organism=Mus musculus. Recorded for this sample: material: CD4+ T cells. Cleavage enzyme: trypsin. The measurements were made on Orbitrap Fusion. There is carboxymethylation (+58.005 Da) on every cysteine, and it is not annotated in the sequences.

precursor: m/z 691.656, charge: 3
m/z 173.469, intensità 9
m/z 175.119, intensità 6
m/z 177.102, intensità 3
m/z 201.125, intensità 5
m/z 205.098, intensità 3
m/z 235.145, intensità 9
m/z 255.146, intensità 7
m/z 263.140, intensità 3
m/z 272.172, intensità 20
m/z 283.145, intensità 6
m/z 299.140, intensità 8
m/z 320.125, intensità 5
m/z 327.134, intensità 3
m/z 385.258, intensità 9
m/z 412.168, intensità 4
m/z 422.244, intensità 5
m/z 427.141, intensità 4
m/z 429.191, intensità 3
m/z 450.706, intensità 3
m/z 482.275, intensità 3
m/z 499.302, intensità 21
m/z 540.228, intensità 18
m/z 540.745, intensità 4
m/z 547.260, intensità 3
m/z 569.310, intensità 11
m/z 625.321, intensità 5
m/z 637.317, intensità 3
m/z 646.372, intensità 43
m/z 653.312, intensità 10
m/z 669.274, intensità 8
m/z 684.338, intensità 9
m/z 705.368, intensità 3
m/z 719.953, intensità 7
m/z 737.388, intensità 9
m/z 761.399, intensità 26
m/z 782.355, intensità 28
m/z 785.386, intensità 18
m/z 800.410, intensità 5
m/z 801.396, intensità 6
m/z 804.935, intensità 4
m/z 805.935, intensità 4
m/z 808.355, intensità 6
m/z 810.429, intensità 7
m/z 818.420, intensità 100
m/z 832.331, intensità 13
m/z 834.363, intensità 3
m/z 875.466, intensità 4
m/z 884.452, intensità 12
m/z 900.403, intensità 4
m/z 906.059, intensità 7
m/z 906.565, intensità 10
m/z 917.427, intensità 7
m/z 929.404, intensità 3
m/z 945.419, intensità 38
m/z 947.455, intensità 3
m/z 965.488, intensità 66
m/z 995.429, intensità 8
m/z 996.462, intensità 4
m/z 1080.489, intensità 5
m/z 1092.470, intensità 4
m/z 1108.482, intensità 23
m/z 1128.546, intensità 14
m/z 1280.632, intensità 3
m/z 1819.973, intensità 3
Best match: ICHQIEYYFGDFNLPR, 0.99
Elemental formula: C96H133N23O27S; Matched intensity: 68%; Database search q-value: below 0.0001; Organism: Mus musculus; Precursor neutral mass: 2071.946 Da; Order not shown by the fragments: I1-H3
Annotated peaks:
mz,ion
175.119,y1
177.102,internal FG-CO
205.098,internal FG
255.146,y2-NH3
272.172,y2
299.140,internal YY-CO
320.125,internal FGD
327.134,internal YY
385.258,y3
412.168,b3
427.141,internal CHQ
482.275,y4-NH3
499.302,y4
540.228,b4
646.372,y5
653.312,b5
761.399,y6
782.355,b6
800.410,y7-H2O
801.396,y7-NH3
818.420,y7
917.427,a7
945.419,b7
965.488,y8
1080.489,a8
1108.482,b8
1128.546,y9